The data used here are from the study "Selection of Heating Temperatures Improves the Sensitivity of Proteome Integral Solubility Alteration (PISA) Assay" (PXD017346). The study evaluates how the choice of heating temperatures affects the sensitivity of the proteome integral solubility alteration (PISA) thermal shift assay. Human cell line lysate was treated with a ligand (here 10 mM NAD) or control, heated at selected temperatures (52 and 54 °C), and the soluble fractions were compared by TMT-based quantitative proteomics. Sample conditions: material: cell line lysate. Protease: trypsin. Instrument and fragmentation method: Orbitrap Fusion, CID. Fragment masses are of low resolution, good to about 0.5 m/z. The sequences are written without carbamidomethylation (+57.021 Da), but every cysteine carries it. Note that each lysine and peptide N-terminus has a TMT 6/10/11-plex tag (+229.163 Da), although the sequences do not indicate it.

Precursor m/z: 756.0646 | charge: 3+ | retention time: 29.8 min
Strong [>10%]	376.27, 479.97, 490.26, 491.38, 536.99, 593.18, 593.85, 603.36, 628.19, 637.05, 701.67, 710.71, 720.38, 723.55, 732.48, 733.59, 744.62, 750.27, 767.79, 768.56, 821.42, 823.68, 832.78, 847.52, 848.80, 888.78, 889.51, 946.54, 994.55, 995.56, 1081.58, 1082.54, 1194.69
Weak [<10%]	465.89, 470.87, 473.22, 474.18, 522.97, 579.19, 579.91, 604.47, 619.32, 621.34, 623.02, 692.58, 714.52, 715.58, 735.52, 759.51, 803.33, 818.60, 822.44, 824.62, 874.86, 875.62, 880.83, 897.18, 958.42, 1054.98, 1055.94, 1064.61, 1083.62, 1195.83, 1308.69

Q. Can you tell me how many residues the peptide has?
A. A total of 15 residues.

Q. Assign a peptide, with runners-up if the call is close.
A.
1) DEFVTHNLSFDEINK, probability 0.99

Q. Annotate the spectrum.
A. 536.99 is b7²⁺, 832.78 is b12²⁺, 490.26 is y2, 1081.58 is y7, 637.05 is b9²⁺, 593.18 is b8²⁺ or a3, 603.36 is y3, 847.52 is y5, 732.48 is y4, 994.55 is y6, 888.78 is b13²⁺ or y13-NH3²⁺, 1082.54 is y7 13C, 767.79 is b11²⁺, 821.42 is b5, 479.97 is b6²⁺, 720.38 is b4, 491.38 is y2 13C, 995.56 is y6 13C, 750.27 is prec-H2O³⁺, 823.68 is y12²⁺ or b12-H2O²⁺, 1194.69 is y8, 723.55 is y10²⁺, 376.27 is y1, 710.71 is b10²⁺, 733.59 is y4 13C, 714.52 is y10-H2O²⁺ or y4-H2O, 958.42 is b6, 604.47 is y3 13C, 473.22 is y2-NH3, 1308.69 is y9, 1195.83 is y8 13C, 822.44 is b5 13C, 803.33 is b5-H2O, 621.34 is b3, 897.18 is y13²⁺

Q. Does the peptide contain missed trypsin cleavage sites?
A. None.

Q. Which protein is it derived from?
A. Alcohol dehydrogenase class-3 (ADH5, P11766), residues 343 to 357.